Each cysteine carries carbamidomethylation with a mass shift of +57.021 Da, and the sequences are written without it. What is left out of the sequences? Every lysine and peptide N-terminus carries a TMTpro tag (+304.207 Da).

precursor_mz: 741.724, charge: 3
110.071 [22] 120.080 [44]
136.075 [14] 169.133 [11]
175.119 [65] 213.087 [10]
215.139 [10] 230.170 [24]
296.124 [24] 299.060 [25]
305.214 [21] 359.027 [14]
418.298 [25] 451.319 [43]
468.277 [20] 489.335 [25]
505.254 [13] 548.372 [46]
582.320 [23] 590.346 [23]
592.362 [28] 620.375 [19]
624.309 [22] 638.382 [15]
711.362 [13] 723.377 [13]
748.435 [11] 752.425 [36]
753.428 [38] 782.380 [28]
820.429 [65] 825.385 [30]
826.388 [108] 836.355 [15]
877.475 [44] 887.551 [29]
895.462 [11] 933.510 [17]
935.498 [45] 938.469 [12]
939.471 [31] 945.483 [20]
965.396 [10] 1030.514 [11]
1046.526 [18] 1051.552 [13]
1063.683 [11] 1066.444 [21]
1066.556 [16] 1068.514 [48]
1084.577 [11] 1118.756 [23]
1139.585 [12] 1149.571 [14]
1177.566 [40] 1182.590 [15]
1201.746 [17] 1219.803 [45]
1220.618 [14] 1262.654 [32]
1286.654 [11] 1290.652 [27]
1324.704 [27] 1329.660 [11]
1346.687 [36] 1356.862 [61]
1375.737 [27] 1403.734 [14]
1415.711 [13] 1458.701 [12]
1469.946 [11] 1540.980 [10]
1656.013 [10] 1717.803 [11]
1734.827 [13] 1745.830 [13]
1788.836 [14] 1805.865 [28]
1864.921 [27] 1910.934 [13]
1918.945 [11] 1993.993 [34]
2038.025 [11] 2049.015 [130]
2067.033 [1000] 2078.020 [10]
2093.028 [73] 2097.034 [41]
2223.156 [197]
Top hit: LAMQEFMILPVGASSFR plus a sodium ion in place of a proton (+21.982 Da), site not determined
Conf.: highly likely, 90%
Neutral mass: 2222.150 Da
What each peak is:
2223.156 parent
175.119 y1
820.429 y8
120.080 imm F
1177.566 b7
1262.654 a8
1805.865 y16
1375.737 a9
1324.704 y12
1290.652 b8
489.335 b2
418.298 b1
624.309 y6
305.214 cleaved tag
620.375 b3
1046.526 b6
933.510 y9
1149.571 a7
1788.836 y16-NH3
1403.734 b9
723.377 y7
1734.827 y15
1458.701 y13-NH3
748.435 b4
1717.803 y15-NH3

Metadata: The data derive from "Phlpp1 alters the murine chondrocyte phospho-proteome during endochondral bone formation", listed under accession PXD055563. Species sampled: Mus musculus. The sample: material: chondrocytes; extract: total protein (unenriched); fraction: 09. Proteins were proteolysed with trypsin. Instrument: Orbitrap Fusion Lumos.